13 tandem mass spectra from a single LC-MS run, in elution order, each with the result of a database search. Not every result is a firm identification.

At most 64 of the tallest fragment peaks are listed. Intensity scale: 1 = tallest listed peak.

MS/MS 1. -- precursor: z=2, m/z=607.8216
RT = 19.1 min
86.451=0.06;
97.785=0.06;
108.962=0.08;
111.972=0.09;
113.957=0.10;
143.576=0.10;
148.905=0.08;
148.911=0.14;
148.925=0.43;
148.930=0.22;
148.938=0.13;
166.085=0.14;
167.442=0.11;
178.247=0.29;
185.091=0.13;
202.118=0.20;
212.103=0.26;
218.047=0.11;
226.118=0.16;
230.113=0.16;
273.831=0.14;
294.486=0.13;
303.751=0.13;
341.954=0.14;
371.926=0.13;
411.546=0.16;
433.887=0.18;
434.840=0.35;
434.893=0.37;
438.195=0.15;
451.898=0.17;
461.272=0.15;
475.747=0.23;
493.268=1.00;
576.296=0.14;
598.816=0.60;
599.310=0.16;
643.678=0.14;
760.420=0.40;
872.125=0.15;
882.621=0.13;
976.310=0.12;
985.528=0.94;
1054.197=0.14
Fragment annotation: y4 (461.27), y5 (576.30), y7 (760.42), y9 (985.53), y9^2 (493.27), b2 (230.11), b2-18 (212.10), b4-17 (438.20), a2 (202.12), prec-18^2 (598.82), prec-17^2 (599.31), int. PQ (226.12)
Peptide call: QTPQAIDDKAK (fairly confident, 90%)
Mods: none
Precursor neutral mass: 1213.629 Da
Residues whose order the peaks leave open: Q1-T2, P3-Q4, A5-I6, D8-K11

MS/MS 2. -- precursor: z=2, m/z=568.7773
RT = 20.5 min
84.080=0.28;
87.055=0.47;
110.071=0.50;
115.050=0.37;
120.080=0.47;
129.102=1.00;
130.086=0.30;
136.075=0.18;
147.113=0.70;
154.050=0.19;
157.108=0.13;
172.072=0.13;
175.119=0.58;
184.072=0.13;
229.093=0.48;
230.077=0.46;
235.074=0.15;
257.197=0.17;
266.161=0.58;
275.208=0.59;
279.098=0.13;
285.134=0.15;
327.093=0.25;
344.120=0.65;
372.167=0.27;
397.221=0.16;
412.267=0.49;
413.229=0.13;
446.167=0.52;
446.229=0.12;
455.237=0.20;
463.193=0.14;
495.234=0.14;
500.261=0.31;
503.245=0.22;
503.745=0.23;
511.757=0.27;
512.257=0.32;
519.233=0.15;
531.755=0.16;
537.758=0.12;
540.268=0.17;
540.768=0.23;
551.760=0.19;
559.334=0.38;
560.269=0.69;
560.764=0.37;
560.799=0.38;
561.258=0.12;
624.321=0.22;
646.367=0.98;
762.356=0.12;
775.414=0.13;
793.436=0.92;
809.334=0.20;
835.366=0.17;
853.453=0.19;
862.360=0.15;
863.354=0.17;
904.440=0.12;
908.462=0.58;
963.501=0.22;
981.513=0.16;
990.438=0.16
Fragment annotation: y1 (147.11), y2 (275.21), y3 (412.27), y4 (559.33), y5 (646.37), y6 (793.44), y6^2 (397.22), y7 (908.46), y8^2 (511.76), y9^2 (540.27), b2 (115.05), b3 (229.09), b4 (344.12), b9 (990.44), y1-18 (129.10), y1-17 (130.09), y2-18 (257.20), y8-17^2 (503.25), y9-17^2 (531.76), b4-17 (327.09), a2 (87.06), prec-17^2 (560.27), int. GN (172.07), int. ND (230.08), int. HK (266.16), int. FH (285.13), int. SFH (372.17), int. FHK (413.23), int. SFHK (500.26), int. FSFH (519.23), K-17 immonium (84.08), H immonium (110.07), F immonium (120.08), y8-17^2 13C (503.75), y8^2 13C (512.26)
Peptide call: GGNDFSFHKK (confident, 99%)
Mods: none
Precursor neutral mass: 1135.540 Da
Residues whose order the peaks leave open: none
Probable co-eluting peptide: RQPQNPIER [z=2] - y1 (175.12), b5 (624.32), y7 (853.45), b8 (963.50), y8 (981.51)

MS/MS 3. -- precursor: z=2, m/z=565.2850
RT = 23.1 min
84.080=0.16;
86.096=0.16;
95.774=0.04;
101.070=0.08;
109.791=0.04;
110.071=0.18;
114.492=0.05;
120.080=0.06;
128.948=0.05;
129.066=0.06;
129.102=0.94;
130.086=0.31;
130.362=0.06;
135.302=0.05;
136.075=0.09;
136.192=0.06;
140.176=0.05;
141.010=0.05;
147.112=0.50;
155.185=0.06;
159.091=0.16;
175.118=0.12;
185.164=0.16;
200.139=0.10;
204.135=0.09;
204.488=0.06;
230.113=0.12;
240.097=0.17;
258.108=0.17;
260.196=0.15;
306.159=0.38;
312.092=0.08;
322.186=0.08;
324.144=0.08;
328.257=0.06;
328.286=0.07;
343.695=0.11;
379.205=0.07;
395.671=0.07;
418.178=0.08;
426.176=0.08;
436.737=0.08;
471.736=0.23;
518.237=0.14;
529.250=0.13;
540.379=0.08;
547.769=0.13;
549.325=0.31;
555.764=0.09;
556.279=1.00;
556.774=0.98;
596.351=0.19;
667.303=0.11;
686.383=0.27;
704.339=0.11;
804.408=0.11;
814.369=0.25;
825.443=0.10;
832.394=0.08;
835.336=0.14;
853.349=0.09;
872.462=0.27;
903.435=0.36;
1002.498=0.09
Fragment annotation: y1 (147.11), y2 (260.20), y5 (549.33), y6 (686.38), y6^2 (343.70), y7 (872.46), y7^2 (436.74), b2 (258.11), y1-18 (129.10), y1-17 (130.09), b2-18 (240.10), b3-18 (426.18), b7-17 (853.35), a1 (101.07), a2 (230.11), prec-18^2 (556.28), prec-17^2 (556.77), int. WH (324.14), K-17 immonium (84.08), L/I immonium (86.10), H immonium (110.07), W immonium (159.09)
Peptide call: QEWHTTSIK (confident, 99%)
Mods: none
Organism: Prevotella intermedia
Precursor neutral mass: 1128.555 Da
Residues whose order the peaks leave open: Q1-E2, T5-S7
Probable co-eluting peptide: KVAQSVPDMR [z=2] - y1 (175.12), y2 (306.16), y4 (518.24), y6 (704.34), b8 (825.44), y7 (832.39), y8 (903.44), y9 (1002.50)

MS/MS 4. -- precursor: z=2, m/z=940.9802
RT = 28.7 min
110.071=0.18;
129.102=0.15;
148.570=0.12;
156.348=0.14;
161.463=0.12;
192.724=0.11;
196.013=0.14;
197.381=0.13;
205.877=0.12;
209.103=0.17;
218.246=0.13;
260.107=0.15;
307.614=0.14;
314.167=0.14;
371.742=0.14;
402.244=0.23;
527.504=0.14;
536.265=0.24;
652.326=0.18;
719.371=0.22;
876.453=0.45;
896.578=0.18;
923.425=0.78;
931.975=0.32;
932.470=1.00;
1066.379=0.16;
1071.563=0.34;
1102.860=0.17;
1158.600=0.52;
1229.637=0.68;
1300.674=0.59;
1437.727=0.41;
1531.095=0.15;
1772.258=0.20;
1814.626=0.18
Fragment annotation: y3 (402.24), y9 (1071.56), y10 (1158.60), y11 (1229.64), y12 (1300.67), y13 (1437.73), y13^2 (719.37), b2 (260.11), b6 (652.33), prec-18^2 (931.98), prec-17^2 (932.47), int. AH (209.10), H immonium (110.07)
Peptide call: QMLAHAASFQGTHVINR (fairly confident, 90%)
Mods: none
Precursor neutral mass: 1879.946 Da
Residues whose order the peaks leave open: Q1-M2, L3-A4, F9-V14, I15-R17

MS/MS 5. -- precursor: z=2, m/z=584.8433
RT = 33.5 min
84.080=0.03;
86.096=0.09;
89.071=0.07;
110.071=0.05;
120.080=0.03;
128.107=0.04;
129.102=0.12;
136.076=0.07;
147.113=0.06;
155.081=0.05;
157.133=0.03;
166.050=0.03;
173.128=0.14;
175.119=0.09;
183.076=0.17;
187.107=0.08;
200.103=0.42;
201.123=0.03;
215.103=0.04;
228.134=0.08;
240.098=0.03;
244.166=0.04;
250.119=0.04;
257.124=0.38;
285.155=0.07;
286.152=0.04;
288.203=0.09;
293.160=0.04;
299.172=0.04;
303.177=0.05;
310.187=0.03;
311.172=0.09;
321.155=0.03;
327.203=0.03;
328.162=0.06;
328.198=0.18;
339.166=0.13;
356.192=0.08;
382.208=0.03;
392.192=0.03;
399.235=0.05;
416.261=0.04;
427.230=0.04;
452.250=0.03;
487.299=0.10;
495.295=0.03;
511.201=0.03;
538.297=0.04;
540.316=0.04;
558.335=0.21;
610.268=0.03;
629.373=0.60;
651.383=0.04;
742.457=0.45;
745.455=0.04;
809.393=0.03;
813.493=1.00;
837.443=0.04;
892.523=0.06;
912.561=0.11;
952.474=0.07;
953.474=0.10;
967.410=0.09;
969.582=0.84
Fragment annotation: y1 (175.12), y2 (303.18), y3 (416.26), y4 (487.30), y5 (558.34), y6 (629.37), y7 (742.46), y8 (813.49), y9 (912.56), y10 (969.58), b2 (200.10), b3 (257.12), b4 (356.19), b5 (427.23), b6 (540.32), y2-17 (286.15), y3-17 (399.24), b2-17 (183.08), b3-17 (240.10), b4-17 (339.17), a4 (328.20), int. GVA (228.13), int. QGV (285.16), int. AIAA (327.20), L/I immonium (86.10)
Peptide call: AQGVAIAAAIQR (confident, 99%)
Mods: none
Organism: Prevotella intermedia
Precursor neutral mass: 1167.672 Da
Residues whose order the peaks leave open: A1-Q2

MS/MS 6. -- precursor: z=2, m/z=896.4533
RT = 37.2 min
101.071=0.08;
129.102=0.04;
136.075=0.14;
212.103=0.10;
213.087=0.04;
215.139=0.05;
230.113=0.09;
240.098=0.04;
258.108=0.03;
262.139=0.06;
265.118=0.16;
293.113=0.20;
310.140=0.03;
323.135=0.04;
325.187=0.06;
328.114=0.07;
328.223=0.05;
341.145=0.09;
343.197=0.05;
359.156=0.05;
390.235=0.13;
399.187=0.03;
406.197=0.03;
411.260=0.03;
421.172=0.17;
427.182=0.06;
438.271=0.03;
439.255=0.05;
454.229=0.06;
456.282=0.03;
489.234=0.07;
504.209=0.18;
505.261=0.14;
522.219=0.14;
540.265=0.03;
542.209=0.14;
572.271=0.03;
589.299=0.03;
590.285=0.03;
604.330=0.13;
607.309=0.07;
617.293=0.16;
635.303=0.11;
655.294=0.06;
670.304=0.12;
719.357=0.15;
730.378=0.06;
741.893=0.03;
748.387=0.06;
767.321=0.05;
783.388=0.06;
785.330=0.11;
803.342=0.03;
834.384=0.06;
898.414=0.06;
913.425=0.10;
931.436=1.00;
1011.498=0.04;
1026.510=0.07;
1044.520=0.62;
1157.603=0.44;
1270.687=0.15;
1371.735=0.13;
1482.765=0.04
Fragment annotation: y2 (262.14), y3 (390.24), y4 (505.26), y5 (604.33), y6 (719.36), y7 (834.38), y8 (931.44), y9 (1044.52), y10 (1157.60), y11 (1270.69), y12 (1371.74), b2 (293.11), b3 (421.17), b4 (522.22), b5 (635.30), b6 (748.39), y1-18 (129.10), y8-18 (913.43), y9-18 (1026.51), y13-17 (1482.77), y13-17^2 (741.89), b4-18 (504.21), b5-18 (617.29), b6-18 (730.38), a2 (265.12), a5 (607.31), int. QT-18 (212.10), int. PD (213.09), int. TL (215.14), int. QT (230.11), int. EQ-18 (240.10), int. EQ (258.11), int. QTL-18 (325.19), int. PDD (328.11), int. TLI (328.22), int. EQT-18 (341.15), int. QTL (343.20), int. EQT (359.16), int. PDDV (427.18), int. ILPD (439.26), int. QTLI (456.28), int. PDDVD (542.21), int. PDDVDK (670.30), Q immonium (101.07), Y immonium (136.08)
Peptide call: YEQTLILPDDVDKDK (confident, 99%)
Mods: none
Precursor neutral mass: 1790.892 Da
Residues whose order the peaks leave open: Y1-E2, D14-K15

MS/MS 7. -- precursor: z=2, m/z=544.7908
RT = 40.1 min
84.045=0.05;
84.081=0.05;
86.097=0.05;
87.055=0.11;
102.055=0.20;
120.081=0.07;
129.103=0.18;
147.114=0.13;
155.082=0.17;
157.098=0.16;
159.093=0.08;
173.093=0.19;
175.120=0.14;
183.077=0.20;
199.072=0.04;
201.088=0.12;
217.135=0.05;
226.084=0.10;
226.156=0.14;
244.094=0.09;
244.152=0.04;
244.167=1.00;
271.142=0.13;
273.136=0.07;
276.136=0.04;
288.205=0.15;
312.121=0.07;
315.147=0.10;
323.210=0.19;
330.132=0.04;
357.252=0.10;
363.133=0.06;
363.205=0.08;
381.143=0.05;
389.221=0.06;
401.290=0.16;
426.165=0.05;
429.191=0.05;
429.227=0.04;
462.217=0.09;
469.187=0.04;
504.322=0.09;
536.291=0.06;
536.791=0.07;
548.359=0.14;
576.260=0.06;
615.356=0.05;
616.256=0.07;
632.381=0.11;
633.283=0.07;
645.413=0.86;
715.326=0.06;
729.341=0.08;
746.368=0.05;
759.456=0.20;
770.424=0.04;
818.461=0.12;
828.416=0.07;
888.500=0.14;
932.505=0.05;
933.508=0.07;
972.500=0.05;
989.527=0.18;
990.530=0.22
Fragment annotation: y1 (175.12), y2 (288.21), y3 (401.29), y4 (548.36), y5 (645.41), y5^2 (323.21), y6 (759.46), y7 (888.50), b2 (201.09), b3 (330.13), b2-18 (183.08), b3-18 (312.12), b4-18 (426.17), a1 (102.06), a2 (173.09), E-18 immonium (84.05), L/I immonium (86.10), N immonium (87.06), F immonium (120.08)
Peptide call: EAENPFLLR (confident, 99%)
Mods: none
Precursor neutral mass: 1087.567 Da
Residues whose order the peaks leave open: E1-A2

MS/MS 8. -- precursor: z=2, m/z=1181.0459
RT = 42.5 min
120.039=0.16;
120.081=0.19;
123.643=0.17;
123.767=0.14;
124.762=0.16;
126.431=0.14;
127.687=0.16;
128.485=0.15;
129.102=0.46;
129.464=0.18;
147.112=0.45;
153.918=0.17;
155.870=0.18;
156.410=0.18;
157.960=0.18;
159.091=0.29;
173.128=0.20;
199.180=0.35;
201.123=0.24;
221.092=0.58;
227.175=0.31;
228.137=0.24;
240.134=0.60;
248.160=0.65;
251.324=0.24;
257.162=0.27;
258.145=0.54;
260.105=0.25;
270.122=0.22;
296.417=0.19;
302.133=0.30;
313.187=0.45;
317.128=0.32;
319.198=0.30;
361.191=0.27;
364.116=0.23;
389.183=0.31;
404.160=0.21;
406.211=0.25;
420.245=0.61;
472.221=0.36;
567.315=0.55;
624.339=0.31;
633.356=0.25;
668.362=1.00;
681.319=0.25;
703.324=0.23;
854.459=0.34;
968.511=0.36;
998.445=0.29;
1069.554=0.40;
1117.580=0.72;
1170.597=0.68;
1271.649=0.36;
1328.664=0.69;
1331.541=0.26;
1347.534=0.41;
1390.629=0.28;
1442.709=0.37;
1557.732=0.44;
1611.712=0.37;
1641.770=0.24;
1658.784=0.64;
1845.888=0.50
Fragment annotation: y1 (147.11), y2 (248.16), y3 (319.20), y4 (420.25), y5 (567.32), y6 (668.36), y8 (854.46), y9 (968.51), y10 (1069.55), y11 (1170.60), y12 (1271.65), y13 (1328.66), y14 (1442.71), y15 (1557.73), y16 (1658.78), b2 (201.12), b3 (258.15), b4 (389.18), b6 (703.32), y1-18 (129.10), y16-17 (1641.77), b3-18 (240.13), a2 (173.13), a4 (361.19), int. MQ (260.11), int. GMQ (317.13), int. SGMQ (404.16), F immonium (120.08), W immonium (159.09)
Peptide call: LSGMQWTDNGTTTNSVTFTATK (fairly confident, 90%)
Mods: none
Organism: Prevotella intermedia
Precursor neutral mass: 2360.077 Da
Residues whose order the peaks leave open: L1-S2, Q5-W6, S15-V16

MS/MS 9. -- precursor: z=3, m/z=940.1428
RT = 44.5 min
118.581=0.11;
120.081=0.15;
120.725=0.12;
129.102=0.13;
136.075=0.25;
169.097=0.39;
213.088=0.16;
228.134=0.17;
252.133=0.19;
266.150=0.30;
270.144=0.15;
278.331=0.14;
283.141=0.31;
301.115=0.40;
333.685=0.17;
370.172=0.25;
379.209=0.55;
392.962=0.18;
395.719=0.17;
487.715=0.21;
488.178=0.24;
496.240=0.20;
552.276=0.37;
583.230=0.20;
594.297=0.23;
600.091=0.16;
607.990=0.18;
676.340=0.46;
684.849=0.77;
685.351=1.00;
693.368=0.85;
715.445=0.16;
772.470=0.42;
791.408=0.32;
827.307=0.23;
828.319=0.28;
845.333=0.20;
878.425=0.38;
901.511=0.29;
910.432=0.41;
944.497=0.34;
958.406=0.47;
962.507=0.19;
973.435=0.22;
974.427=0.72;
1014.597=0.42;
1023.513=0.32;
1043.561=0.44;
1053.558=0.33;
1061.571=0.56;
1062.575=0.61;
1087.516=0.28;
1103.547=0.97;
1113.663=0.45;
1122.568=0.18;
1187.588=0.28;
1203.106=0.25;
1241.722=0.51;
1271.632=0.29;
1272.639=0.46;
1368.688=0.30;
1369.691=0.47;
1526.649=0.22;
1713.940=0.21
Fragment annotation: y6 (715.45), y7 (772.47), y8 (901.51), y9 (1014.60), y10 (1113.66), y11 (1241.72), y16 (1713.94), y22^2 (1203.11), b3 (301.12), y1-18 (129.10), Y immonium (136.08)
Peptide call: ADNLGNENNYSASNIQVLEGLEAVRK (fairly confident, 90%)
Mods: none
Organism: Prevotella intermedia
Precursor neutral mass: 2817.407 Da
Residues whose order the peaks leave open: A1-N3, G5-Y10, S11-I15, L21-K26
Probable co-eluting peptide: QLHSQVPATVPANSSIVLPM[Oxidation]SFYADK [z=3] - b3 (379.21), y4 (496.24), b5 (594.30), b6 (693.37), b9 (962.51), y8 (974.43), b10 (1061.57), y9 (1087.52)

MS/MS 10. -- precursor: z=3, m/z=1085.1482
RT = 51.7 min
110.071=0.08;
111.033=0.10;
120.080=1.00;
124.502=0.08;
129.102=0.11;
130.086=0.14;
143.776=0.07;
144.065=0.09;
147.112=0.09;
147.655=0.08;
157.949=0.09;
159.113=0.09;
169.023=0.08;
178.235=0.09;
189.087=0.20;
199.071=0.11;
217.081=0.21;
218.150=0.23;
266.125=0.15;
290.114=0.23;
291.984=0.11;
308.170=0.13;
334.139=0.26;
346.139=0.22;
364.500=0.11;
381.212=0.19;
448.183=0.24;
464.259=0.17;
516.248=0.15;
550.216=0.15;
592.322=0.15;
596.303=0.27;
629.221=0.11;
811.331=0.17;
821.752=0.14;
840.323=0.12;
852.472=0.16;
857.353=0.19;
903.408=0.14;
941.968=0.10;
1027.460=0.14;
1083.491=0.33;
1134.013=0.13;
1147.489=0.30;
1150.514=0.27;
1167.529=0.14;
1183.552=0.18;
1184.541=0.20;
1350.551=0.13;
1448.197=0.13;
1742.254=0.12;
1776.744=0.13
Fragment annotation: y1 (147.11), y2 (218.15), y3 (381.21), y5 (596.30), y7 (903.41), y9 (1147.49), b2 (217.08), b5 (550.22), b7 (811.33), y1-18 (129.10), y1-17 (130.09), y9-64 (1083.49), b2-18 (199.07), b3-18 (346.14), a2 (189.09), int. HQ (266.13), int. GIH (308.17), int. FGE (334.14), int. FGEN (448.18), H immonium (110.07), F immonium (120.08)
Peptide call: DTFGENFIGVGIHQFNQSDPM[Oxidation]FC[Carbamidomethyl]TNYAK (fairly confident, 90%)
Mods: oxidation on M21 and carbamidomethylation on C23
Precursor neutral mass: 3252.423 Da
Residues whose order the peaks leave open: D1-T2, F3-E5, N6-F7, I8-D19, P20-M21, F22-C23, T24-N25

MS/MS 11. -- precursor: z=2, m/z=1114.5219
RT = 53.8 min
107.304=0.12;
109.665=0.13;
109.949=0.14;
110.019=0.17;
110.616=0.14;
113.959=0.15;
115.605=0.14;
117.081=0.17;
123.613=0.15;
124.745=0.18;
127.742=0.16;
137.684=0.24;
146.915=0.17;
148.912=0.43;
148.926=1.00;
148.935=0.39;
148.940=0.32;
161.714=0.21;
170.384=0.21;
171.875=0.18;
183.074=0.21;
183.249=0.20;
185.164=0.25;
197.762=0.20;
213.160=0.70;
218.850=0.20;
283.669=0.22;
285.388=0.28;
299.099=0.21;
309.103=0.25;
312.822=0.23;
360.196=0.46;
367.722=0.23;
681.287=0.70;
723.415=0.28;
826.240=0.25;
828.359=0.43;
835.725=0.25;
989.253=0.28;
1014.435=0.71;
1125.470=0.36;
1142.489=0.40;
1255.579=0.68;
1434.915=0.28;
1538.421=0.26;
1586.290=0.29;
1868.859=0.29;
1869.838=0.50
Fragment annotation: y6 (681.29), y7 (828.36), y8 (1014.44), y9 (1142.49), y10 (1255.58), y16 (1868.86), b2 (213.16), b3 (360.20), y9-17 (1125.47), a2 (185.16)
Peptide call: LVM[Oxidation]PDTSNVLQWFC[Carbamidomethyl]TDGTK (fairly confident, 90%)
Mods: oxidation on M3 and carbamidomethylation on C14
Precursor neutral mass: 2227.029 Da
Residues whose order the peaks leave open: L1-V2, P4-V9, C14-K19

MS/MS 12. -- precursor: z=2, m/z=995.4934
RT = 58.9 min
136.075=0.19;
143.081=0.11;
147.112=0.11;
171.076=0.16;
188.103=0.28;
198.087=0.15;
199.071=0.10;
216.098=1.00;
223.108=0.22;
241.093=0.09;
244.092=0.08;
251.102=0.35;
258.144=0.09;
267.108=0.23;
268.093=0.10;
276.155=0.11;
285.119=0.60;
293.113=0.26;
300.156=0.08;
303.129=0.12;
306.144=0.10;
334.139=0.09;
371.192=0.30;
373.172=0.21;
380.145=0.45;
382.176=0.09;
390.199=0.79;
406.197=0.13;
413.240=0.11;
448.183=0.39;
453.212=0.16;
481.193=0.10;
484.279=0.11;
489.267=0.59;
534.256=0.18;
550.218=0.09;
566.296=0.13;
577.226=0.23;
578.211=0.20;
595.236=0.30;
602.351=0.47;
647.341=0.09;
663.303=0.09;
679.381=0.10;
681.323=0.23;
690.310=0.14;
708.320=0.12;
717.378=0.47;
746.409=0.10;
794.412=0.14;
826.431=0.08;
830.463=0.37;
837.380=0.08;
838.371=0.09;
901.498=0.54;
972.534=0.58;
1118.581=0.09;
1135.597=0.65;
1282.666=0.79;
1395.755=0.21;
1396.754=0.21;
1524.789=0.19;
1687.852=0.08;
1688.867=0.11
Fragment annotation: y1 (147.11), y2 (276.16), y3 (390.20), y4 (489.27), y5 (602.35), y6 (717.38), y7 (830.46), y8 (901.50), y9 (972.53), y10 (1135.60), y11 (1282.67), y12 (1395.76), y13 (1524.79), y14 (1687.85), b2 (216.10), b3 (303.13), b5 (595.24), b6 (708.32), y2-18 (258.14), y3-17 (373.17), y10-17 (1118.58), b2-18 (198.09), b2-17 (199.07), b3-18 (285.12), b4-18 (448.18), b5-18 (577.23), b5-17 (578.21), b6-18 (690.31), b7-18 (837.38), a2 (188.10), int. AA (143.08), int. SY-28 (223.11), int. NE (244.09), int. SY (251.10), int. YE (293.11), int. ALD (300.16), int. YAA (306.14), int. AALD (371.19), int. SYE (380.15), int. FYA (382.18), int. YEI (406.20), int. ALDI (413.24), int. FYAA (453.21), int. TSYE (481.19), Y immonium (136.08), y12 13C (1396.75), y14 13C (1688.87)
Peptide call: NTSYEIFYAALDIVNEK (confident, 99%)
Mods: none
Precursor neutral mass: 1988.972 Da
Residues whose order the peaks leave open: N1-T2

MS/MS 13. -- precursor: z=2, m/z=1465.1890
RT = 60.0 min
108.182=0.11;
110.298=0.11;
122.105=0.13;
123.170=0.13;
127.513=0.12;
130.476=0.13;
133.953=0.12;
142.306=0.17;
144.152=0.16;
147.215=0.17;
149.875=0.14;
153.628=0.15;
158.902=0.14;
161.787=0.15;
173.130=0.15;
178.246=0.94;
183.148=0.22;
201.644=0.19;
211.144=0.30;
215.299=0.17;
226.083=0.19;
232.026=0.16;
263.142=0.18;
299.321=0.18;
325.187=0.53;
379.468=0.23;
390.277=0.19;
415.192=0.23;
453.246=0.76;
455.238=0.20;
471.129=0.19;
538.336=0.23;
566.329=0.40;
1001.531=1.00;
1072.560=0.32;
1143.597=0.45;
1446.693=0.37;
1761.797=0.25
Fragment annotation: y8 (1001.53), y9 (1072.56), y10 (1143.60), y13 (1446.69), y15 (1761.80), int. PIN (325.19), int. PINQ (453.25), int. PINQI (566.33)
Peptide call: EFPINQIPNDWEGMDAAPESLEIWK (tentative, 60%)
Precursor neutral mass: 2928.363 Da

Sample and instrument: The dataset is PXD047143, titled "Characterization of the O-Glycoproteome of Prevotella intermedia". The sample is from Prevotella intermedia ATCC 25611 = DSM 20706. Peptides were generated by digestion with trypsin. Tandem mass spectra were obtained on Orbitrap Fusion Lumos.